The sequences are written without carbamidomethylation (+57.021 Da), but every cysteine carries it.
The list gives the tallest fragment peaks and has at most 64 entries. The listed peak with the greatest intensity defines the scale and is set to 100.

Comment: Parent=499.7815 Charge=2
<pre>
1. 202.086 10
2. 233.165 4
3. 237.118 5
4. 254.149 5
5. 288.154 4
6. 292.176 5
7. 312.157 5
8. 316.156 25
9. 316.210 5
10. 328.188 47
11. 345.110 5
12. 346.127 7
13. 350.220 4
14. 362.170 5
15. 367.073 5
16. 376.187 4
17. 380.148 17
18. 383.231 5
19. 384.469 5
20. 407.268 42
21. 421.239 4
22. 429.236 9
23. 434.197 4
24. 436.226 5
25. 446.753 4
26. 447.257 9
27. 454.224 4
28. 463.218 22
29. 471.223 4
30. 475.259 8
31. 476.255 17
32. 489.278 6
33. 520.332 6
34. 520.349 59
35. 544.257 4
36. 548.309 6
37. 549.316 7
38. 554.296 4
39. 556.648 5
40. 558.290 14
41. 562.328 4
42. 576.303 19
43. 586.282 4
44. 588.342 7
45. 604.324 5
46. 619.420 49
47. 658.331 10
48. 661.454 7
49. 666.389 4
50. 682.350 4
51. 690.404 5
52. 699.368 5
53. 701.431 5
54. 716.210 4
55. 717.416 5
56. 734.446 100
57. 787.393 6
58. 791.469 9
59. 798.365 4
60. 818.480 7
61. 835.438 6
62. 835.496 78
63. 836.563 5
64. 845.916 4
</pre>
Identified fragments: 407.268 y3 +FLK | 520.349 y4 +I | 619.420 y5 +V | 734.446 y6 +D | 835.496 y7 +T | 380.148 b3 +YTD | 717.416 y6-NH3 | 328.188 DVI internal | 429.236 TDVI internal | 475.259 DVIF internal
Proposed sequence: YTDVIFLK, high, 99%
Chemical formula: C49H75N9O13; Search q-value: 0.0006; Neutral mass: 997.548 Da

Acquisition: Species of origin: Adineta vaga. The sample: material: whole animal soluble protein extract. Digest: trypsin. Instrument used: timsTOF Pro.